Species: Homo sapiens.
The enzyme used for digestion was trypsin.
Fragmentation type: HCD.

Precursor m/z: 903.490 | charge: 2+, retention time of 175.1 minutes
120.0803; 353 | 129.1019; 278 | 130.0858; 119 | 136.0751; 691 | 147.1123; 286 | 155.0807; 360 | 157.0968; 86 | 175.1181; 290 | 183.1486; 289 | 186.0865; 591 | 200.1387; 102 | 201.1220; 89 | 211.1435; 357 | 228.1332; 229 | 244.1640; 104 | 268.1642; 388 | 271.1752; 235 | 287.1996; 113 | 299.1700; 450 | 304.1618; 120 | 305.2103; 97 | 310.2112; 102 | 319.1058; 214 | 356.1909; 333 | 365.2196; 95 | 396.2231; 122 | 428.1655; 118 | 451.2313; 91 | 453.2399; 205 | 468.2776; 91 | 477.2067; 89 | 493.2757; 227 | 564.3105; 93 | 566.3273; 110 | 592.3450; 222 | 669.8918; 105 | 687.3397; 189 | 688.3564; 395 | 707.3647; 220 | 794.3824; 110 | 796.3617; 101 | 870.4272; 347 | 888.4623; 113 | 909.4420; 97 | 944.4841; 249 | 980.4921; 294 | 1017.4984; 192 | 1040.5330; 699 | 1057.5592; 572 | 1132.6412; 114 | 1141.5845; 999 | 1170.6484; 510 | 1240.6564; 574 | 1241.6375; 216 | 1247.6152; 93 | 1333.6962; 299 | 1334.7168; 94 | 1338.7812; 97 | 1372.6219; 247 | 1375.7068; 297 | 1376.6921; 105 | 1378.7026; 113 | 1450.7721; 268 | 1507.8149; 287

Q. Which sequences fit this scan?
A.
1. (+43.01)-AALGPLVTGLYDVQAFK (confidence 0.99)

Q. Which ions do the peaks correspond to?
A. 1141.5845 y10 | 1040.5330 y9 | 136.0751 immonium Y | 186.0865 b2 | 1240.6564 y11 | 299.1700 b3 | 268.1642 int(LGP) | 155.0807 int(GP) | 211.1435 int(PL) | 120.0803 immonium F | 870.4272 y7 | 356.1909 b4 | 183.1486 int(PL-CO) | 1507.8149 y14 | 147.1123 y1 | 129.1019 y1-H2O | 1450.7721 y13 | 271.1752 a3 | 228.1332 int(VQ) | 493.2757 y4 | 592.3450 y5 | 707.3647 y6 | 453.2399 b5 | 130.0858 y1-NH3 | 566.3273 b6 | 200.1387 int(VQ-CO) | 310.2112 int(PLV) | 365.2196 y3 | 468.2776 int(PLVTG) | 201.1220 int(VT)

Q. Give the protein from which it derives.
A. Uridine 5'-monophosphate synthase (UMPS, P11172), residues 6 to 22.

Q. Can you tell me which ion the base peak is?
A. The ion observed at m/z 1141.5845 is y10. It represents the last 10 residues (TGLYDVQAFK), charge 1+.

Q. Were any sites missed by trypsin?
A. There are none.